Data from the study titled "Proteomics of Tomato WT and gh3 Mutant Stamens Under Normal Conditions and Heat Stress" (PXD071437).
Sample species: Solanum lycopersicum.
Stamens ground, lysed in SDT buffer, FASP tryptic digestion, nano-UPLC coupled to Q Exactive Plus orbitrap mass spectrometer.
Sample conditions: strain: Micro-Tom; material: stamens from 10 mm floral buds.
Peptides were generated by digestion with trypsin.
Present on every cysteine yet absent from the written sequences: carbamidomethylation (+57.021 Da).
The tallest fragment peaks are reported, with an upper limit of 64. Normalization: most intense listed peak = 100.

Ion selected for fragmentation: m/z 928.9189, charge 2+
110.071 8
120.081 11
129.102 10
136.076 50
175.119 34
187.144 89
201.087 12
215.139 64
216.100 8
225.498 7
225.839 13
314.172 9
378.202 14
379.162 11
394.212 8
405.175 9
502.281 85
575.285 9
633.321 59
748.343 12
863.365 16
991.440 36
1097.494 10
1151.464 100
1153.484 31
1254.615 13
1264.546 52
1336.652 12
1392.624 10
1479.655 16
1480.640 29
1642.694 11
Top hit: TIYSQLCQDDMPMVR (prob. 0.99)
Formula: C77H125N21O26S3
Calculated monoisotopic mass: 1855.8267 Da
Error: -1.8 ppm
Bonds covered: 10 of 14
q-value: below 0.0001
Protein match: Phosphatase PP2A regulatory subunit A/Splicing factor 3B subunit 1-like HEAT repeat domain-containing protein (LOC101267244, A0A3Q7GXD1)
Species: Solanum lycopersicum
Matched peaks:
136.08,Y immonium
175.12,y1
187.14,a2
215.14,b2
216.10,int SQ
378.20,b3
379.16,int YSQ
502.28,y4
575.29,b5-H2O
633.32,y5
748.34,y6
863.37,y7
991.44,y8
1151.46,y9
1264.55,y10
1642.69,y13